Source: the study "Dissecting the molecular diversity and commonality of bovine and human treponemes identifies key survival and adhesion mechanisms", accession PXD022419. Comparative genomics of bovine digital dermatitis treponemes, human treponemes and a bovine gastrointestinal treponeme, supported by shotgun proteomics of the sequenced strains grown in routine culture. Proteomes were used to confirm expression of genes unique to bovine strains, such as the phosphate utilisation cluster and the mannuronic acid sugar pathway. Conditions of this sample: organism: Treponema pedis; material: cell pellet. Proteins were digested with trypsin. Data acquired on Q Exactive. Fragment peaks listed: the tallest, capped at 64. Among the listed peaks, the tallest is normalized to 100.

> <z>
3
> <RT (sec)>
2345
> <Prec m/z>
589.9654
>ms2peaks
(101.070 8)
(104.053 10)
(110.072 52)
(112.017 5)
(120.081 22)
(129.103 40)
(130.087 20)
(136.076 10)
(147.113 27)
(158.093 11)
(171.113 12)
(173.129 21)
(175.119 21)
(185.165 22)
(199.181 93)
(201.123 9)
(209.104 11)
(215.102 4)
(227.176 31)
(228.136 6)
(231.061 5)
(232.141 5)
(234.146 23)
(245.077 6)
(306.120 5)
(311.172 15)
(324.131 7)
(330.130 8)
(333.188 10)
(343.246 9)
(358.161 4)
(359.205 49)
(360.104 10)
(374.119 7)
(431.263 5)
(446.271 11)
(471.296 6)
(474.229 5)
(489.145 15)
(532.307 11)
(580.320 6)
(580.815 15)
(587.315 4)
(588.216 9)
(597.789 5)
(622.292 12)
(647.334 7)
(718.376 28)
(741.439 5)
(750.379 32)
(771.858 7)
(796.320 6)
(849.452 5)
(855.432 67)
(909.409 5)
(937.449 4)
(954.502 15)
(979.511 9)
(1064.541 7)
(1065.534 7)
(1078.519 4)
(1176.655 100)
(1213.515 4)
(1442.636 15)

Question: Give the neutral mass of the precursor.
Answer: 1766.874 Da, from (m/z − 1.00728) × 3.

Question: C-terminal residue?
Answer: Lysine [K].

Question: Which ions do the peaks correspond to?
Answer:
  147.11 y1 +K
  234.15 y2 +S
  532.31 y5 +LNA
  647.33 y6 +D
  718.38 y7 +A
  855.43 y8 +H
  954.50 y9 +V
  1442.64 y13
  227.18 b2 +IL
  129.10 y1-H2O
  130.09 y1-NH3
  1065.53 y10-H2O
  597.79 y11-H2O 2+
  199.18 a2
  324.13 internal-HAD
  330.13 internal-VDD
  358.16 internal-EEV
  360.10 internal-DDE
  374.12 internal-DEE
  489.15 internal-DDEE
  110.07 imm. H

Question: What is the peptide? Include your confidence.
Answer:
1. ILVDDEEVHADLNASK [99%]

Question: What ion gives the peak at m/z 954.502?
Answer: That's y9 at m/z 954.502, in other words the last 9 residues (VHADLNASK), charge 1+.